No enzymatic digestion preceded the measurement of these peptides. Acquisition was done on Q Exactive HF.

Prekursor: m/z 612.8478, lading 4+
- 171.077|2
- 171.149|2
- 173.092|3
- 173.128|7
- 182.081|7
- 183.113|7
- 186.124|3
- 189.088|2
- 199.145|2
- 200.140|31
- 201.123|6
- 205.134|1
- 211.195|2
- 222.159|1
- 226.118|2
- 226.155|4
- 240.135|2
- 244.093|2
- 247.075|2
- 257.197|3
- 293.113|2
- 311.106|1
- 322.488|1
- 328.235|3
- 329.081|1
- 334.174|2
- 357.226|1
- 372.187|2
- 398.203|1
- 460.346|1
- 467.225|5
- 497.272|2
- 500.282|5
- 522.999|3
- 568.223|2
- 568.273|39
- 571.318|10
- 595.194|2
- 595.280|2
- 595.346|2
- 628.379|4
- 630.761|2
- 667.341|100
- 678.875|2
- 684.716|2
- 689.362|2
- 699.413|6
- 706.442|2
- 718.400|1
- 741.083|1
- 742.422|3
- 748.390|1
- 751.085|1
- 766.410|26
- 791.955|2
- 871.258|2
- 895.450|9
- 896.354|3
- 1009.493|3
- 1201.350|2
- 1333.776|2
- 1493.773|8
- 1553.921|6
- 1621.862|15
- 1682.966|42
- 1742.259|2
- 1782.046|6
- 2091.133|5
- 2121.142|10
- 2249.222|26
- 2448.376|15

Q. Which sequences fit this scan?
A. AKKGGEKKKGRSAINEVVTREY (prob. 99%)

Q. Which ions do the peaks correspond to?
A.
182.081 → y1
467.225 → y3
568.273 → y4
667.341 → y5
334.174 → y5^2
766.410 → y6
895.450 → y7
1009.493 → y8
1493.773 → y13
1621.862 → y14
2121.142 → y19
2249.222 → y20
200.140 → b2
328.235 → b3
571.318 → b6
699.413 → b7
628.379 → b12^2
1553.921 → b15
1682.966 → b16
1782.046 → b17
293.113 → y2-H2O
183.113 → b2-NH3
2448.376 → precursor
171.149 → int VV-CO
173.128 → int VT-CO
186.124 → int KG
199.145 → int VV
201.123 → int VT
244.093 → int NE
257.197 → int KK
357.226 → int VTR
372.187 → int KGGE

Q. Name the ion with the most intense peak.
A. At m/z 667.341: y5, corresponding to the last 5 residues (VTREY), charge 1+.

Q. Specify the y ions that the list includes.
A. y1, y3, y4, y5, y6, y7, y8, y13, y14, y19 and y20.

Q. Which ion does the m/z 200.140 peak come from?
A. The signal at m/z 200.140 corresponds to b2, namely the first 2 residues (AK), charge 1+.